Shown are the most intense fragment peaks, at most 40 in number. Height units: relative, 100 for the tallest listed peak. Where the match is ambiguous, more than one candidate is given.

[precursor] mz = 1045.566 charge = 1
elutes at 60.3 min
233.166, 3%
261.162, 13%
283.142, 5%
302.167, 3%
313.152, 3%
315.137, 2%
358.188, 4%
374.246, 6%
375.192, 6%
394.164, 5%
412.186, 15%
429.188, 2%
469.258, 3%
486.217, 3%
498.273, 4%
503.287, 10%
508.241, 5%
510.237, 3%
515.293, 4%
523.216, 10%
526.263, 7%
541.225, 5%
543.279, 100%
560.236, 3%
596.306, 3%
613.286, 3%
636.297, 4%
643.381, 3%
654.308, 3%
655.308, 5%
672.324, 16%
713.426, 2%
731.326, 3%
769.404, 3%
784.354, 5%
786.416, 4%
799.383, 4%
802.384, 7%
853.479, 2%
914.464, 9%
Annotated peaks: 375.192 [y3 +NEI], 543.279 [y5 +PA], 672.324 [y6 +E], 261.162 [b2 +FL], 374.246 [b3 +L], 503.287 [b4 +E], 914.464 [b8], 526.263 [y5-NH3], 654.308 [y6-H2O], 655.308 [y6-NH3], 233.166 [a2], 283.142 [internal-PAN], 315.137 [internal-ANE], 412.186 [internal-EPAN]
Sequences that fit:
  FLLEPANEI (0.99)
Modified residues: none; Elemental formula: C49H76N10O15; Monoisotopic mass: 1044.5492 Da; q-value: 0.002; Precursor neutral mass: 1044.559 Da; Residues the ladder does not order: F1-L2, P5-A6, N7-E8

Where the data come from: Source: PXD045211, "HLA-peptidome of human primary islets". The sample analysed here came from Homo sapiens. Sample conditions: material: pancreatic islets; clinical group: non-diabetic donor; treatment: none (untreated); extract: HLA class I-bound peptides (W6/32 immunoprecipitation). Note that the peptides were measured with no protease digestion. The measurements were made on timsTOF SCP.